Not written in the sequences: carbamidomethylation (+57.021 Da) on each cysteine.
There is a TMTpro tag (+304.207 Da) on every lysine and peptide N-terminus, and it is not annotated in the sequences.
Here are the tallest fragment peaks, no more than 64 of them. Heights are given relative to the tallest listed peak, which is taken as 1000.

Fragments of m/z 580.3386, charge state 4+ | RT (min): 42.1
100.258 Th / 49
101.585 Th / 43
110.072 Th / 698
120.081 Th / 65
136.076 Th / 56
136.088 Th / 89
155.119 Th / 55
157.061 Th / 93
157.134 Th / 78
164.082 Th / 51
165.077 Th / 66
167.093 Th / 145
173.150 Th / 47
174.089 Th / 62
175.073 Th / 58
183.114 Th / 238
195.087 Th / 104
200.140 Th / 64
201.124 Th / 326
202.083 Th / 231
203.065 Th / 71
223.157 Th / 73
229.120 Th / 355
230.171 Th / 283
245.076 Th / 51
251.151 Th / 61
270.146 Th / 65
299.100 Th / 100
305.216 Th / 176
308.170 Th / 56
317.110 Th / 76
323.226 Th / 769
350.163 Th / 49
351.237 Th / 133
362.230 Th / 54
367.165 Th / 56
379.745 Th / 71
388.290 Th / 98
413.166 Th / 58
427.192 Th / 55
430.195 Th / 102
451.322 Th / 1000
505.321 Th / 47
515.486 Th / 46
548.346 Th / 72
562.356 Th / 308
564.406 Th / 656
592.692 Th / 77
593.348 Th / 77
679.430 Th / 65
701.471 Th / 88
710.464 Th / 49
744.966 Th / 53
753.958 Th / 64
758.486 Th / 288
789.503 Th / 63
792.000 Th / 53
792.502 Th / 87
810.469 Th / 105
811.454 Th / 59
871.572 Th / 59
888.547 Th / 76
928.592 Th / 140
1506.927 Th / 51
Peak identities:
y1 +K	451.32
y2 +L	564.41
y3 +H	701.47
y3²⁺	351.24
y4 +G	758.49
y4²⁺	379.75
y5 +L	871.57
y6 +G	928.59
int(DSN-H2O)	299.10
int(LGH)	308.17
int(DSN)	317.11
int(DSNL)	430.20
imm(H)	110.07
cleaved tag	305.22
Likeliest peptide: IDSNLDELSVGLGHLK
Certainty: strong, 90%
Also possible: none
Modified residues: only the fixed ones
Formula: C90[13C]14H174N22[15N]4O32
Error: +4.9 ppm
Explained intensity: 40%
Bonds covered: 6 of 15
Stretches of unproven order: I1-V10

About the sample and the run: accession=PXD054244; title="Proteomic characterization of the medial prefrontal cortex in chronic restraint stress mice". The sample under study is from Mus musculus. The sample: material: medial prefrontal cortex. For digestion, trypsin was used. Run on Orbitrap Fusion Lumos.